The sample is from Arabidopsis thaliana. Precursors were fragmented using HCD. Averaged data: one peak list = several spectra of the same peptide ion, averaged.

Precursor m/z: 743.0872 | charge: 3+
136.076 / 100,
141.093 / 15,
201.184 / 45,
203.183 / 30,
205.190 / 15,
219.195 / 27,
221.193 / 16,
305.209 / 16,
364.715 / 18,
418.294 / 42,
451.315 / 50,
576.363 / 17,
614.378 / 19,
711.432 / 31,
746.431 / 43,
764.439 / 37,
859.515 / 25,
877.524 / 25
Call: (itraq8)-ISATSIYFESLPYK(itraq8)
Posterior probability: 0.99
Elemental formula: C91[13C]14H163N21[15N]2O29
Explained intensity: 71%
Protein match: Serine hydroxymethyltransferase 4 (SHM4, O23254)
Labelled peaks:
y1	451.315
y2	614.378
y3	711.432
b1	418.294
b3	576.363
b5	764.439
b6	877.524
b5-H2O	746.431
b6-H2O	859.515
immonium Y	136.076
tag ion	305.209